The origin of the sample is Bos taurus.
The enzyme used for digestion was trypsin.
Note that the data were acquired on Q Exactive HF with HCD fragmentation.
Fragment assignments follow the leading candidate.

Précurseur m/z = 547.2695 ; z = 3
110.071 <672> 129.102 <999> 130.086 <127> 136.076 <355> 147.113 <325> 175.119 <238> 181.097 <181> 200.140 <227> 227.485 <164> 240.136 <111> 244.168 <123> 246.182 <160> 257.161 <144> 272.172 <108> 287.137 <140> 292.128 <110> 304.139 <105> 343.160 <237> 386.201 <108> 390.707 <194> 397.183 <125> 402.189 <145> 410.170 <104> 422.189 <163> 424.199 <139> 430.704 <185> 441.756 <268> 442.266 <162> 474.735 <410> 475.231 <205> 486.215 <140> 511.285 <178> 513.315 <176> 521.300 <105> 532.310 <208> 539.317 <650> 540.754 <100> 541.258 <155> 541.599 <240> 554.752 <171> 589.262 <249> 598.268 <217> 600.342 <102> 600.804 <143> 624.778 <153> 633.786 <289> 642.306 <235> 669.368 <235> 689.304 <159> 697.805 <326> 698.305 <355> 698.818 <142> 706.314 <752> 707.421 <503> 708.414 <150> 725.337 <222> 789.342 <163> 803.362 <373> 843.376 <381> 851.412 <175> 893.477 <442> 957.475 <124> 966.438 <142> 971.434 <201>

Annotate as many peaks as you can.
immonium H	110.071
y1-H2O	129.102
y1-NH3	130.086
y1	147.113
y2	246.182
b5-H2O(2+)	287.137
internal SAQV	386.201
y7-NH3(2+)	390.707
b3	397.183
b7(2+)	422.189
b8(2+)	486.215
y5	532.310
prec-H2O(3+)	541.258
prec-NH3(3+)	541.599
b9(2+)	554.752
b10-H2O(2+)	589.262
b10(2+)	598.268
b11-H2O(2+)	624.778
b11(2+)	633.786
y6	669.368
b12-NH3(2+)	689.304
b12(2+)	697.805
b12(2+)+i	698.305
b6	706.314
b7	843.376
b8	971.434

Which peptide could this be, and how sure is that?
(-17.03)-QERPPDHQHSAQVK, 99%

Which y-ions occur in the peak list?
y1, y2, y5 and y6.

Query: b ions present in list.
b3, b6, b7, b8, b9, b10, b11 and b12.

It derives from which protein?
Extended synaptotagmin-2 (ESYT2, A0AAA9SS32), residues 664 to 677; the same sequence is also encoded elsewhere (other genes: 1).

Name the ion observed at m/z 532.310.
The annotation at m/z 532.310 is y5, which stands for the last 5 residues (SAQVK), charge 1+.